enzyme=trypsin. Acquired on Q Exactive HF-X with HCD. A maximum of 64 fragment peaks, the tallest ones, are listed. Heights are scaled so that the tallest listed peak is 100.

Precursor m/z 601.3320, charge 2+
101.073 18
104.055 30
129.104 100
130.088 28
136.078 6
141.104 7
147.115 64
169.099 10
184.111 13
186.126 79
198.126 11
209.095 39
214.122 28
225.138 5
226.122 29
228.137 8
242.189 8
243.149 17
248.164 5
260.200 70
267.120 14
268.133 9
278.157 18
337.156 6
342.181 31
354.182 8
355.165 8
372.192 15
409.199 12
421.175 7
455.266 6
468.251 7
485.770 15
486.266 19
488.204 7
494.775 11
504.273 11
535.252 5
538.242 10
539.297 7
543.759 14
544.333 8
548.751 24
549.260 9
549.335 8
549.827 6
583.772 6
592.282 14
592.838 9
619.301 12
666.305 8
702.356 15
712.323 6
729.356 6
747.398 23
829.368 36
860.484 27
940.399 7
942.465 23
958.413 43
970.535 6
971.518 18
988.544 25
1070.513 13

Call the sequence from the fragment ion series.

The 2+ precursor at m/z 601.3320 corresponds to a neutral mass of 1200.649 Da.

y ladder, read from the C-terminal end, beginning with water plus a proton (19.018):
y1 147.115: +128.097 = K
y2 260.200: +113.085 = L/I
y4 504.273: +244.073 = a gap, perhaps D + E, or M(+15.99) + P
y5 619.301: +115.028 = D
y6 747.398: +128.097 = K
y7 860.484: +113.086 = L/I
y8 988.544: +128.060 = Q
From the last y ion to the intact peptide (MH+): 213.11 = a gap, perhaps G + R, or N + V

b-ion series, N-terminus onward, starting at 1.007 (a proton):
b2 214.122: +213.115 = a gap, perhaps G + R, or N + V
b3 342.181: +128.059 = Q
b4 455.266: +113.085 = L/I
b ion 942.465: +487.199 = a stretch of undetermined residues
The whole peptide (MH+ - H2O) lies 241.18 above the last b ion, matching a gap, perhaps K + L/I

Result: [gap 213.115]QLKD[gap 244.073]LK, incomplete where a mass is shown. Each L may be isoleucine.

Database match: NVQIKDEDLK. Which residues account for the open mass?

The gap of 213.115 is NV, calculated 213.111.
The gap of 244.073 is ED, calculated 244.070.
Peptide mass: 1200.635 Da (calculated).

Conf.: firm, 99%
Peak annotations: 101.073 is imm. Q, 129.104 is y1-H2O+, 130.088 is y1-NH3+, 147.115 is y1+, 186.126 is a2+, 214.122 is b2+, 228.137 is VQ internal, 242.189 is y2-H2O+, 260.200 is y2+, 342.181 is b3+, 455.266 is b4+, 485.770 is y8-H2O++, 486.266 is y4-H2O+, 488.204 is KDED internal, 494.775 is y8++, 504.273 is y4+, 619.301 is y5+, 747.398 is y6+, 860.484 is y7+, 942.465 is b8+, 970.535 is y8-H2O+, 971.518 is y8-NH3+, 988.544 is y8+